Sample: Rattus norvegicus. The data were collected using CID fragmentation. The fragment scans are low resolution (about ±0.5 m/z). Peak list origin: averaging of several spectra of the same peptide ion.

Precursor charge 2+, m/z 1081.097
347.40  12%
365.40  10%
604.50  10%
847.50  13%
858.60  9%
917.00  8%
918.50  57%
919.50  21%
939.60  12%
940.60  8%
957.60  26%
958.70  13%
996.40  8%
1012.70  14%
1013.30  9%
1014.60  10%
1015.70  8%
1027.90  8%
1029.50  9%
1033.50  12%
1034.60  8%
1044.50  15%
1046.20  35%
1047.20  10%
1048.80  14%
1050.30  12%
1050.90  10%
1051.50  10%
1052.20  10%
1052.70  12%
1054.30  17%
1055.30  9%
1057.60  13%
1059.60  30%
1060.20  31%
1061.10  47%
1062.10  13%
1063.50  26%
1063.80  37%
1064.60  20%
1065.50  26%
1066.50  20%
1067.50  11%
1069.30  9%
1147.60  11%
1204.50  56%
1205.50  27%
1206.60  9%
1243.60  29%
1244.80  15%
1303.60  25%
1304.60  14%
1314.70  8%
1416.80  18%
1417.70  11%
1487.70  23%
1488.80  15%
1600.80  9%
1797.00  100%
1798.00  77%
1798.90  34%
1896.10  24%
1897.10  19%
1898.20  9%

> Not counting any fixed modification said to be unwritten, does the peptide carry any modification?
Negative.

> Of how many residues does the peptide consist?
Peptide length = 20 residues.

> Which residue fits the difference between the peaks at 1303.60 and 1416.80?
Here the gap is 113.20, a match for leucine or isoleucine (L/I) with its residue mass of 113.08.

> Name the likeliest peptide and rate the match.
HKVPVIALVGNDAGWTQISR, confident, 99%

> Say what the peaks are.
847.50 y7, 918.50 y8, 1033.50 y9, 1147.60 y10, 1204.50 y11, 1303.60 y12, 1416.80 y13, 1487.70 y14, 1600.80 y15, 1797.00 y17, 1896.10 y18, 1012.70 y19 2+, 858.60 b8, 957.60 b9, 1014.60 b10, 1243.60 b12, 1314.70 b13, 939.60 b9-H2O, 919.50 y8 iso1, 958.70 b9 iso1, 1015.70 b10 iso1, 1034.60 y9 iso1, 1205.50 y11 iso1, 1304.60 y12 iso1, 1417.70 y13 iso1, 1488.80 y14 iso1, 1798.00 y17 iso1, 1897.10 y18 iso1

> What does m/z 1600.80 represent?
m/z 1600.80 = y15; the last 15 residues (IALVGNDAGWTQISR), charge 1+.